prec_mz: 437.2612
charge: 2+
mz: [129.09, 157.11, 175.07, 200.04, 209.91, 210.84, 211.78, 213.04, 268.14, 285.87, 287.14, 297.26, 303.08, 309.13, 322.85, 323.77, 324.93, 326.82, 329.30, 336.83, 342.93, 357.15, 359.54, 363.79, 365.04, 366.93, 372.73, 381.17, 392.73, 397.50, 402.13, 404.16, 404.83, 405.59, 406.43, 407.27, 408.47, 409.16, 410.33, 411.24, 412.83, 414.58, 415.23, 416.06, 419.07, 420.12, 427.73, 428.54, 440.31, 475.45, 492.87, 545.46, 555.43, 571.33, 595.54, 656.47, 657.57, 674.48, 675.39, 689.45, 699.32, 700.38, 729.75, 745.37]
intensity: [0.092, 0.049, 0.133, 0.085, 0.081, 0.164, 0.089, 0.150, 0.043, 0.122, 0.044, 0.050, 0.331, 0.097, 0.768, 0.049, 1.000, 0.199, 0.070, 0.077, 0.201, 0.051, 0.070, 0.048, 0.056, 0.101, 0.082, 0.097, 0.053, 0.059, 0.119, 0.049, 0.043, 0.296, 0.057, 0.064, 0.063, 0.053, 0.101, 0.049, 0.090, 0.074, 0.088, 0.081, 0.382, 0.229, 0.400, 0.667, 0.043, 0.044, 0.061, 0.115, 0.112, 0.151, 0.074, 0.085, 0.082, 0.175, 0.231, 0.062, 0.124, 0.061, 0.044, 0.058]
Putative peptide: AKEIEKR, probability 60%
Observed mass: 872.508 Da
Assigned peaks: y1 175.07, y2 303.08, y4 545.46, y5 674.48, b2 200.04, b3 329.30, b5 571.33, b6 699.32, y1-H2O 157.11, y3-NH3 415.23, parent-H2O(2+) 428.54, b6 isotope 700.38

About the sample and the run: Sample from Mus musculus. The study identifies proteins that associate with PDZD8 in mouse Neuro2A cells. FLAG-PDZD8 complexes were purified from cells stably expressing FLAG-PDZD8 or an empty control vector and analysed by shotgun proteomics; peptides found in the control were subtracted from those in the FLAG-PDZD8 pull-down. Anti-FLAG immunopurification from whole cell extracts, SDS-PAGE with silver staining, shotgun LC-MS/MS on an LTQ Orbitrap. Conditions of this sample: strain: Neuro2A; material: cells; extract: anti-FLAG immunoprecipitate, SDS-PAGE. The proteins had been digested by trypsin. The spectra were recorded on LTQ Orbitrap. The fragment scans are low resolution (about ±0.5 m/z).